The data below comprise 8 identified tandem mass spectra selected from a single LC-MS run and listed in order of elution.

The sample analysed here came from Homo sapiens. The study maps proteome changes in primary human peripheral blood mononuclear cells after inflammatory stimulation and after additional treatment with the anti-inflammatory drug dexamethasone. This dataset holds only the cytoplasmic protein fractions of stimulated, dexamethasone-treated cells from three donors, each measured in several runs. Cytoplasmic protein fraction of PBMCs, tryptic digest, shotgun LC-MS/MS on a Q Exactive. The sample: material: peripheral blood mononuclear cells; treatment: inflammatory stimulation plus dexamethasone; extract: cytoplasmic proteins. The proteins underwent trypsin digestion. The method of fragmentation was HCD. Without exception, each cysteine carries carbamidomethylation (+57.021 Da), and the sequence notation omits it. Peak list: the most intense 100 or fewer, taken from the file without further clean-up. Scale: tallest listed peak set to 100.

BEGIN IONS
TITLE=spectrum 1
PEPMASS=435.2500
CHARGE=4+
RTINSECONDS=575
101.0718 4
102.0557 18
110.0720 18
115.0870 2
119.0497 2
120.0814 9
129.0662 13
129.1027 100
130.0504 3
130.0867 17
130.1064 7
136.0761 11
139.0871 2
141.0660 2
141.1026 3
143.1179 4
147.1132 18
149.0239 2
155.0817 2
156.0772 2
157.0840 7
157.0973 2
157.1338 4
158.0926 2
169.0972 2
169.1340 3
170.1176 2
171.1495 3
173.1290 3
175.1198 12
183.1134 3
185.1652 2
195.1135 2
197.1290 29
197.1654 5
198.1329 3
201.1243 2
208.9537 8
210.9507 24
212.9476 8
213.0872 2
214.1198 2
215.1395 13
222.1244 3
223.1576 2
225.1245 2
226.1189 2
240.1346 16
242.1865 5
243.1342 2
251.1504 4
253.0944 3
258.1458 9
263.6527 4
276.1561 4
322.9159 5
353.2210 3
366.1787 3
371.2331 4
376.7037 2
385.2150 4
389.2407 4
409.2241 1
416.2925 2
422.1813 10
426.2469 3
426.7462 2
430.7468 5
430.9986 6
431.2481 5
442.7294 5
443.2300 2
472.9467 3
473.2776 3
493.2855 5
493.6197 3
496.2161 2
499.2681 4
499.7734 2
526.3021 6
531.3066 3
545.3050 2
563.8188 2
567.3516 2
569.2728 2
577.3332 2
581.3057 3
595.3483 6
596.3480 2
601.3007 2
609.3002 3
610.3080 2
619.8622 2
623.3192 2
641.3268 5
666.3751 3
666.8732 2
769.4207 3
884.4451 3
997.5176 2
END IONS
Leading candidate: EIEKLKLDKDHLEK
How sure: very strong, 99%
Theoretical neutral mass: 1736.9672 Da | Intensity explained: 50% | Stretches of unproven order: E1-I2, E3-K4, L5-K6
Interpreted peaks: 102.0557 -> a1; 110.0720 -> imm(H); 129.1027 -> y1-H2O; 130.0867 -> y1-NH3; 130.1064 -> y1-H2O M+1; 147.1132 -> y1; 215.1395 -> a2; 225.1245 -> b2-H2O; 243.1342 -> b2; 258.1458 -> y2-H2O; 263.6527 -> y4++; 276.1561 -> y2; 366.1787 -> int. DHL; 371.2331 -> b6++; 376.7037 -> y6-NH3++; 385.2150 -> y6++; 389.2407 -> y3; 430.7468 -> parent-H2O++++; 430.9986 -> parent-NH3++++; 431.2481 -> parent-NH3++++ M+1; 442.7294 -> y7++; 443.2300 -> y7++ M+1; 496.2161 -> int. DKDH; 499.2681 -> y8++; 499.7734 -> y8++ M+1; 526.3021 -> y4; 595.3483 -> b5-H2O; 596.3480 -> b5-H2O M+1; 619.8622 -> y10++; 623.3192 -> y5-H2O; 641.3268 -> y5; 666.3751 -> b11-H2O++; 666.8732 -> b11-H2O++ M+1; 769.4207 -> y6; 884.4451 -> y7

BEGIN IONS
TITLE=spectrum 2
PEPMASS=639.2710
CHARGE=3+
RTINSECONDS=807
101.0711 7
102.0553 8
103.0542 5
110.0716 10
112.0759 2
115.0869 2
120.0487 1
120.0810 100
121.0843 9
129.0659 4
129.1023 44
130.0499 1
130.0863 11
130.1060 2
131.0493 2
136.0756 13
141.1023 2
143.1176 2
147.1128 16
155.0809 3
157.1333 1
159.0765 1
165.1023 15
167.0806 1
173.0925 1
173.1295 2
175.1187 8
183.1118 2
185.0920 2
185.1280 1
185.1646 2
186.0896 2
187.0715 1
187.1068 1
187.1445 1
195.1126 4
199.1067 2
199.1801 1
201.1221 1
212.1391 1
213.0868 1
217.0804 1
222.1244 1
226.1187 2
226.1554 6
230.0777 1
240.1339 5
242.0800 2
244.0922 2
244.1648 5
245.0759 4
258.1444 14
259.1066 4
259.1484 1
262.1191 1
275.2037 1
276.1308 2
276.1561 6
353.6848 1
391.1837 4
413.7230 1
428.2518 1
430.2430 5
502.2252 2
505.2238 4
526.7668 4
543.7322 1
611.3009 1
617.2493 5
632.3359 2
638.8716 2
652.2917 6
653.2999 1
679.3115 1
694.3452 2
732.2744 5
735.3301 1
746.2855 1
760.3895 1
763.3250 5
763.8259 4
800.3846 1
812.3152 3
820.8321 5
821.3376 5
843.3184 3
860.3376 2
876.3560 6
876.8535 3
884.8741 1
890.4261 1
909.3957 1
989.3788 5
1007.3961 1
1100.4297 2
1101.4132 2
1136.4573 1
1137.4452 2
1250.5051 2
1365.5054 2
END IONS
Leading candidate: FQN(deam)DRTEDEQFNDEK
How sure: strong, 95%
Theoretical neutral mass: 1914.7868 Da | Intensity explained: 62% | Stretches of unproven order: N3-T6, E7-D8
Interpreted peaks: 101.0711 -> imm(Q); 102.0553 -> imm(E); 120.0810 -> imm(F); 121.0843 -> imm(F) M+1; 129.1023 -> y1-H2O; 130.0863 -> y1-NH3; 130.1060 -> y1-H2O M+1; 147.1128 -> y1; 217.0804 -> int. ED-CO; 230.0777 -> int. ND; 244.0922 -> int. QN(deam); 245.0759 -> int. ED; 258.1444 -> y2-H2O; 259.1066 -> b2-NH3; 259.1484 -> y2-H2O M+1; 262.1191 -> int. FN; 276.1308 -> b2; 276.1561 -> y2; 391.1837 -> y3; 502.2252 -> int. DRTE; 505.2238 -> y4; 652.2917 -> y5; 653.2999 -> y5 M+1; 763.3250 -> b6; 812.3152 -> b13-NH3++; 820.8321 -> b13++; 821.3376 -> b13++ M+1; 876.3560 -> b14-H2O++; 876.8535 -> b14-H2O++ M+1; 884.8741 -> y14++; 909.3957 -> y7; 989.3788 -> b8-H2O; 1007.3961 -> b8; 1136.4573 -> b9

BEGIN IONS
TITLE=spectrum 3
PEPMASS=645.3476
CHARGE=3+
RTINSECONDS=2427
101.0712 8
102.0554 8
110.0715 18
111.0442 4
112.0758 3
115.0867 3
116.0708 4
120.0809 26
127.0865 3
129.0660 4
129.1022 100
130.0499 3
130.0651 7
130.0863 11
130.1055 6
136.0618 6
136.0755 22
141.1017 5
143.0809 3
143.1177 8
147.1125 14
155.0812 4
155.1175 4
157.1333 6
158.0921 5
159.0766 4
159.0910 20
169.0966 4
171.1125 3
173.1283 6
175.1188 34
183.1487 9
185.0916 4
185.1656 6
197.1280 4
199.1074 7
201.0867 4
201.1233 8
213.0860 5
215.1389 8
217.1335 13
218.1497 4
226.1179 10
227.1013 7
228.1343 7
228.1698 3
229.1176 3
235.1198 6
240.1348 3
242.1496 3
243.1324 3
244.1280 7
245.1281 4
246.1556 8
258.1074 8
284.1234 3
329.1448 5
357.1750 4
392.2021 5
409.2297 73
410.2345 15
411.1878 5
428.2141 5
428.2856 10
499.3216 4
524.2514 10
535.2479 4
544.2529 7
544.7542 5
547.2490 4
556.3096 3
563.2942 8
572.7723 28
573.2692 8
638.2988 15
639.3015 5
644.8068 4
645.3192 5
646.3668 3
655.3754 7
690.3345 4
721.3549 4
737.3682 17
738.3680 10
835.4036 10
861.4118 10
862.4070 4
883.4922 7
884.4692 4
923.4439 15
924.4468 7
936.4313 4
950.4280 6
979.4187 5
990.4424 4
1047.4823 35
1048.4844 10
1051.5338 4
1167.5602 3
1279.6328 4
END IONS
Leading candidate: KVQEAVLDKWVNDPHR
How sure: very strong, 99%
Theoretical neutral mass: 1933.0170 Da | Intensity explained: 34% | Stretches of unproven order: K1-V2, Q3-A5, L7-D8, P14-H15
Interpreted peaks: 101.0712 -> imm(Q); 102.0554 -> imm(E); 110.0715 -> imm(H); 158.0921 -> y1-NH3; 159.0910 -> imm(W); 175.1188 -> y1; 228.1698 -> b2; 329.1448 -> int. QEA; 357.1750 -> int. VQE; 392.2021 -> y3-NH3; 409.2297 -> y3; 410.2345 -> y3 M+1; 428.2141 -> int. VQEA; 524.2514 -> y4; 556.3096 -> b5; 638.2988 -> y5; 639.3015 -> y5 M+1; 655.3754 -> b6; 737.3682 -> y6; 738.3680 -> y6 M+1; 883.4922 -> b8; 923.4439 -> y7; 924.4468 -> y7 M+1; 1051.5338 -> y8; 1279.6328 -> y10

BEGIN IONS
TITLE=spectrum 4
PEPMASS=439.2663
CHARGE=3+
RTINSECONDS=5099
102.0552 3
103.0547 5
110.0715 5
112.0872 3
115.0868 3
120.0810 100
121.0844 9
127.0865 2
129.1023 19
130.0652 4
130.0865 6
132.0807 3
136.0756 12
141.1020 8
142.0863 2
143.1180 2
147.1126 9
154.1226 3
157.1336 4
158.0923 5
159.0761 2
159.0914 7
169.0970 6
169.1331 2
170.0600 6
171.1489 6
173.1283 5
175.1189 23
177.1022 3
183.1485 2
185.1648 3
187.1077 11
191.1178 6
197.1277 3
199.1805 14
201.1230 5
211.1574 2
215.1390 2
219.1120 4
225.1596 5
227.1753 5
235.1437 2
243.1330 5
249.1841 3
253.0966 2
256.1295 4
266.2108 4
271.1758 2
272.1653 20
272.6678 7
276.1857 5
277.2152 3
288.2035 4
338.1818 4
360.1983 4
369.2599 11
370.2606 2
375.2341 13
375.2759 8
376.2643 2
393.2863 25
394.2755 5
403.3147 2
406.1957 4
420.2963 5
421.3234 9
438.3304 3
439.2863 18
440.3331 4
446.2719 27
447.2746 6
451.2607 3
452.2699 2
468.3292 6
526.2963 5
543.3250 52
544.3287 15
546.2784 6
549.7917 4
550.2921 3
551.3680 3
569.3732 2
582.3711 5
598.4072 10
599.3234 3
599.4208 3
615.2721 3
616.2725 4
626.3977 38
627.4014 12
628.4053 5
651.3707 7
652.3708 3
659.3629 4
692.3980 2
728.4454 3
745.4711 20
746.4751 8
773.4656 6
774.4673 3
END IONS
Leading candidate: RVLVTGFPASLR
How sure: very strong, 99%
Theoretical neutral mass: 1314.7772 Da | Intensity explained: 57% | Stretches of unproven order: R1-L3
Interpreted peaks: 112.0872 -> imm(R-NH3); 120.0810 -> b2-NH3++; 141.1020 -> int. PA-CO; 158.0923 -> y1-NH3; 159.0761 -> int. TG; 169.0970 -> int. PA; 173.1283 -> int. VT-CO; 175.1189 -> y1; 201.1230 -> int. VT; 256.1295 -> int. PAS; 271.1758 -> y2-NH3; 272.1653 -> y5++; 272.6678 -> y5++ M+1; 276.1857 -> b5-H2O++; 288.2035 -> y2; 369.2599 -> b3; 370.2606 -> b3 M+1; 375.2341 -> y3; 440.3331 -> a4; 446.2719 -> y4; 447.2746 -> y4 M+1; 468.3292 -> b4; 526.2963 -> y5-NH3; 543.3250 -> y5; 544.3287 -> y5 M+1; 551.3680 -> b5-H2O; 569.3732 -> b5; 598.4072 -> a6; 626.3977 -> b6; 627.4014 -> b6 M+1; 628.4053 -> b6 M+2; 745.4711 -> a7; 746.4751 -> a7 M+1; 773.4656 -> b7; 774.4673 -> b7 M+1

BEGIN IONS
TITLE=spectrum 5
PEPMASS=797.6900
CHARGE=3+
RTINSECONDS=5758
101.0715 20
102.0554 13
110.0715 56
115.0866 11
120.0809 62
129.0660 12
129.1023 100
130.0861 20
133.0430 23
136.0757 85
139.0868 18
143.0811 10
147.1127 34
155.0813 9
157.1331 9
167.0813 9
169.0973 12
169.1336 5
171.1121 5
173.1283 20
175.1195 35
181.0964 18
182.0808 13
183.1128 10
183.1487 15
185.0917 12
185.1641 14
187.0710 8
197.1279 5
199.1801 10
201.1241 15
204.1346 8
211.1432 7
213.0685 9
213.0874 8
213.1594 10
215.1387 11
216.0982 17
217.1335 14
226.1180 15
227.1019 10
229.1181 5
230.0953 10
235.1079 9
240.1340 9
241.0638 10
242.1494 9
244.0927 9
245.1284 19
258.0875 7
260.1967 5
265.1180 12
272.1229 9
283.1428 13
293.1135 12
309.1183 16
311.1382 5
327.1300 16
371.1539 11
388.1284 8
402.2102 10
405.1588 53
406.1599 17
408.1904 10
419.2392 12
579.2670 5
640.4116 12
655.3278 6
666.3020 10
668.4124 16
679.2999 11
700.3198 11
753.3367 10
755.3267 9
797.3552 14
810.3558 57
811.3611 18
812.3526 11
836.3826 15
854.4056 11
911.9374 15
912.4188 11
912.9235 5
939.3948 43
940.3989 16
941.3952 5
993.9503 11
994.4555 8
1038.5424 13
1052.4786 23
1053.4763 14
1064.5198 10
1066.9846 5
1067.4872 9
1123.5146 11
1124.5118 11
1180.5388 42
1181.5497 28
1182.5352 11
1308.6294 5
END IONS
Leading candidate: CPFYAAEQDKGALEGSSCPFR via the M+1 peak
How sure: strong, 85%
Theoretical neutral mass: 2389.0467 Da | Intensity explained: 44% | Stretches of unproven order: C1-P2, Y4-D9, P19-F20
Interpreted peaks: 101.0715 -> imm(Q); 102.0554 -> imm(E); 120.0809 -> imm(F); 133.0430 -> a1; 136.0757 -> imm(Y); 175.1195 -> y1; 230.0953 -> a2; 242.1494 -> int. GAL; 258.0875 -> b2; 272.1229 -> int. AAE; 402.2102 -> y3-NH3; 405.1588 -> b3; 406.1599 -> b3 M+1; 408.1904 -> int. PFY; 419.2392 -> y3; 579.2670 -> y4; 666.3020 -> y5; 753.3367 -> y6; 797.3552 -> parent+++; 810.3558 -> y7; 811.3611 -> y7 M+1; 939.3948 -> y8; 940.3989 -> y8 M+1; 941.3952 -> y8 M+2; 1052.4786 -> y9; 1053.4763 -> y9 M+1; 1066.9846 -> y19++; 1067.4872 -> y19++ M+1; 1123.5146 -> y10; 1124.5118 -> y10 M+1; 1180.5388 -> y11; 1181.5497 -> y11 M+1; 1308.6294 -> y12

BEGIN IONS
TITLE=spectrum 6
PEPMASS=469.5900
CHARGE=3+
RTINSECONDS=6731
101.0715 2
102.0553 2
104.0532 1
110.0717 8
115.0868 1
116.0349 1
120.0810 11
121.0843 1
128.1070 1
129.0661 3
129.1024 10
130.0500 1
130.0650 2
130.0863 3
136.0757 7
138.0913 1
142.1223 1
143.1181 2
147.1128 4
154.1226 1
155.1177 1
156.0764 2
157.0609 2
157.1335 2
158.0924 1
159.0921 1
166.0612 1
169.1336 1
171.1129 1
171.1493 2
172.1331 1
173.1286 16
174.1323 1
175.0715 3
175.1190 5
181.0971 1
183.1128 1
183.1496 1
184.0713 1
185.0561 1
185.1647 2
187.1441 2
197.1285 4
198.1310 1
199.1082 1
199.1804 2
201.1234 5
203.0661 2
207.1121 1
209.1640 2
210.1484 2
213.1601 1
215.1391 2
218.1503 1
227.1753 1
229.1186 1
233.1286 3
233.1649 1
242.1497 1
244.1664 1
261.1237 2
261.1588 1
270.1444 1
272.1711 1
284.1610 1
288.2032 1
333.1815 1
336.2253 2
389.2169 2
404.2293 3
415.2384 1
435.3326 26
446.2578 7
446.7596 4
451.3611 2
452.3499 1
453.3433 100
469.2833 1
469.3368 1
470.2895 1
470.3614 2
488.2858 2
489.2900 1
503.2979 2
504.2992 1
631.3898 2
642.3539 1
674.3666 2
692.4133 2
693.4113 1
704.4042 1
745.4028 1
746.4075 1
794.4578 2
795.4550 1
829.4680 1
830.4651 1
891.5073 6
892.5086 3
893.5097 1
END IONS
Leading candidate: N(deam)SITVPYKVWAK
How sure: strong, 85%
Theoretical neutral mass: 1405.7606 Da | Intensity explained: 21% | Stretches of unproven order: N1-S2, I3-V5
Interpreted peaks: 129.1024 -> y1-H2O; 130.0863 -> y1-NH3; 136.0757 -> imm(Y); 147.1128 -> y1; 159.0921 -> imm(W); 175.0715 -> a2; 185.0561 -> b2-H2O; 201.1234 -> y2-NH3; 203.0661 -> b2; 218.1503 -> y2; 389.2169 -> y6-NH3++; 404.2293 -> y3; 446.2578 -> y7++; 446.7596 -> y7++ M+1; 503.2979 -> y4; 504.2992 -> y4 M+1; 631.3898 -> y5; 794.4578 -> y6; 795.4550 -> y6 M+1; 891.5073 -> y7; 892.5086 -> y7 M+1; 893.5097 -> y7 M+2

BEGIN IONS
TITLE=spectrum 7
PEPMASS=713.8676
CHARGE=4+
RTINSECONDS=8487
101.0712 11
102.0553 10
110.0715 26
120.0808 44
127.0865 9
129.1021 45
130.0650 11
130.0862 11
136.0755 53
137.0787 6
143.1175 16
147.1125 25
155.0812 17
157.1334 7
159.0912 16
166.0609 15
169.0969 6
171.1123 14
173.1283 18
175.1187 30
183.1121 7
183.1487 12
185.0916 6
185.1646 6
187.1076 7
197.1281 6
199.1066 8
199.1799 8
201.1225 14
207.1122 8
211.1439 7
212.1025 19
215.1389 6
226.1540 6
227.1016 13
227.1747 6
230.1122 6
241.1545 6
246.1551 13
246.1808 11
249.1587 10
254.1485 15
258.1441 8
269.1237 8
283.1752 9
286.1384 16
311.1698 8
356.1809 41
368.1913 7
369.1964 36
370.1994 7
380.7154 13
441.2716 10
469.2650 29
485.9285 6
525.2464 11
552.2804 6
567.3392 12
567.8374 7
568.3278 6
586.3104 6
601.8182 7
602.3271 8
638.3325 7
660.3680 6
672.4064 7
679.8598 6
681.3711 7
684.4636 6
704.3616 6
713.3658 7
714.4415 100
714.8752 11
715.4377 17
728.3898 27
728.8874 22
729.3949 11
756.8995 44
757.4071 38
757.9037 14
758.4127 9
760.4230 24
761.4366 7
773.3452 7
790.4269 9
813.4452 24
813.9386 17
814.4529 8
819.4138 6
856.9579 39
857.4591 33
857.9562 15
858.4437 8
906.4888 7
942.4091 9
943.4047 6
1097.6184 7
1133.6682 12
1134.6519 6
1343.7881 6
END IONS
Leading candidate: IGQNCSIGPNVSLGPGVVVEDGVCIRR
How sure: strong, 90%
Theoretical neutral mass: 2851.4433 Da | Intensity explained: 33% | Stretches of unproven order: I1-G2, Q3-N10, G16-V17, V19-D21, G22-R26
Interpreted peaks: 101.0712 -> imm(Q); 102.0553 -> imm(E); 143.1175 -> a2; 171.1123 -> b2; 175.1187 -> y1; 212.1025 -> int. GPG; 254.1485 -> y6+++; 258.1441 -> int. SIG; 269.1237 -> int. GPN; 311.1698 -> int. PNV; 368.1913 -> int. GPNV; 380.7154 -> y6++; 485.9285 -> y13+++; 552.2804 -> y9++; 601.8182 -> y10++; 679.8598 -> y12++; 728.3898 -> y13++; 728.8874 -> y13++ M+1; 729.3949 -> y13++ M+2; 756.8995 -> y14++; 757.4071 -> y14++ M+1; 757.9037 -> y14++ M+2; 760.4230 -> y6; 813.4452 -> y15++; 856.9579 -> y16++; 857.4591 -> y16++ M+1; 857.9562 -> y16++ M+2; 906.4888 -> y17++

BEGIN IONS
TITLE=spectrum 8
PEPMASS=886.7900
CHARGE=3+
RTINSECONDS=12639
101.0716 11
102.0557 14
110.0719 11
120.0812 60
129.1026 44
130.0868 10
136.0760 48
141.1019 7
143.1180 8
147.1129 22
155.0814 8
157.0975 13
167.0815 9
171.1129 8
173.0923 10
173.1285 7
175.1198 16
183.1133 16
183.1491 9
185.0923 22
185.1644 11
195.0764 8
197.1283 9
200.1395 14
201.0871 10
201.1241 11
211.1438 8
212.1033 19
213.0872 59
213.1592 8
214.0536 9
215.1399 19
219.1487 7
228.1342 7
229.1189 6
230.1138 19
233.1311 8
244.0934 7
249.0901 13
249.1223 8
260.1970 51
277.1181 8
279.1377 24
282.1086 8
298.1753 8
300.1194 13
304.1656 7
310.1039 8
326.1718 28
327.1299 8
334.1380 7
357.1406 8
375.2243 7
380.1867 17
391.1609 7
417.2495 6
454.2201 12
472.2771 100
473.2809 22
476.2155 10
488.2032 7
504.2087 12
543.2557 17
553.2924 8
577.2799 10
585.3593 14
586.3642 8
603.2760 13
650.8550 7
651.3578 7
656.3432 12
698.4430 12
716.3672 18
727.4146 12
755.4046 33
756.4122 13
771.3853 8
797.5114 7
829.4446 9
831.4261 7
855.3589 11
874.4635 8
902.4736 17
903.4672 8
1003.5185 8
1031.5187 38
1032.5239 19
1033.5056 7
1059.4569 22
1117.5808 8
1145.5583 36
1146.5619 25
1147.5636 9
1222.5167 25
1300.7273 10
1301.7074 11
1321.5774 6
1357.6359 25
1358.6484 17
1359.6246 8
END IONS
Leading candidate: AEADRIVFENPDPSDGFVLIPDLK via the M+1 peak
How sure: strong, 90%
Theoretical neutral mass: 2656.3384 Da | Intensity explained: 53% | Stretches of unproven order: A1-E2, A3-R5, P11-D12, P13-F17
Interpreted peaks: 102.0557 -> imm(E); 120.0812 -> imm(F); 129.1026 -> y1-H2O; 130.0868 -> y1-NH3; 147.1129 -> y1; 173.0923 -> a2; 201.0871 -> b2; 260.1970 -> y2; 282.1086 -> int. DPS-H2O; 300.1194 -> int. DPS; 304.1656 -> int. GFV; 326.1718 -> int. IPD; 327.1299 -> int. NPD; 357.1406 -> int. PSDG; 375.2243 -> y3; 391.1609 -> int. FEN; 417.2495 -> int. GFVL; 472.2771 -> y4; 473.2809 -> y4 M+1; 504.2087 -> int. PSDGF; 543.2557 -> b5; 585.3593 -> y5; 586.3642 -> y5 M+1; 603.2760 -> int. PSDGFV; 650.8550 -> y12++; 651.3578 -> y12++ M+1; 656.3432 -> b6; 698.4430 -> y6; 727.4146 -> a7; 755.4046 -> b7; 756.4122 -> b7 M+1; 797.5114 -> y7; 902.4736 -> b8; 1003.5185 -> a9; 1031.5187 -> b9; 1032.5239 -> b9 M+1; 1145.5583 -> b10; 1146.5619 -> b10 M+1; 1147.5636 -> b10 M+2; 1300.7273 -> y12; 1357.6359 -> b12; 1358.6484 -> b12 M+1